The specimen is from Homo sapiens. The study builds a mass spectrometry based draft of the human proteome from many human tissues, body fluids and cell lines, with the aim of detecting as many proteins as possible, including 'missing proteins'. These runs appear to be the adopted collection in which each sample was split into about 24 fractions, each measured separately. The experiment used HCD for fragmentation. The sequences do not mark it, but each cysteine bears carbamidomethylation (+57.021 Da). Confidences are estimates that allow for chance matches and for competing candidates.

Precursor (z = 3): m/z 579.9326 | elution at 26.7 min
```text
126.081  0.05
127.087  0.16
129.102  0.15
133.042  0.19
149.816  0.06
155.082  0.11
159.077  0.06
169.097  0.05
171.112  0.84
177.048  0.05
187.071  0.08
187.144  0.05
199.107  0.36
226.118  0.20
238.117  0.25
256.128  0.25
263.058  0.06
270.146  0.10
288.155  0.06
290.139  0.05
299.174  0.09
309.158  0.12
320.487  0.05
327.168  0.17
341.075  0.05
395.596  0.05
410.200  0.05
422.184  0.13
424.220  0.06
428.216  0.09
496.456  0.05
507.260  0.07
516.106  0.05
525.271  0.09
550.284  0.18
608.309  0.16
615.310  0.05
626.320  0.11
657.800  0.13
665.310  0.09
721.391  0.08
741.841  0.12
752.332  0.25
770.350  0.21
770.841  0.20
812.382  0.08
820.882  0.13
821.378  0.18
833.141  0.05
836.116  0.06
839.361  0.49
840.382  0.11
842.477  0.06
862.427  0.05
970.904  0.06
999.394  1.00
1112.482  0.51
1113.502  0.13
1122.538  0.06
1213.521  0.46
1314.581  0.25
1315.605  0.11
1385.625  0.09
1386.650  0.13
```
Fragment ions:
- y3 +SCR, 422.184
- y4 +K, 550.284
- y5 +D, 665.310
- y6 +S, 752.332
- y7 +S, 839.361
- y8 +C, 999.394
- y9 +I, 1112.482
- y10 +T, 1213.521
- y11 +T, 1314.581
- y11^2, 657.800
- y12 +A, 1385.625
- y13^2 +P, 741.841
- y14^2 +G, 770.350
- y15^2 +T, 820.882
- b2 +PT, 199.107
- b3 +G, 256.128
- b5 +PA, 424.220
- b6 +T, 525.271
- b7 +T, 626.320
- b3-H2O, 238.117
- b6-H2O, 507.260
- b7-H2O, 608.309
- b8-H2O, 721.391
- a2, 171.112
- int. GP-CO, 127.087
- int. GP, 155.082
- int. TG, 159.077
- int. PA, 169.097
- int. GPA, 226.118
- int. PAT, 270.146
- int. TGPA, 327.168
- Imm-C(cam), 133.042
- y15^2 M+1, 821.378
Peptide: PTGPATTICSSDKSCR
Match confidence: 0.99
Mods: only the fixed ones
Molecular formula: C68H116N22O27S2
Calculated monoisotopic mass: 1736.7822 Da
Mass error: -3.6 ppm
Neutral mass: 1736.776 Da
Residues the ladder does not order: S14-R16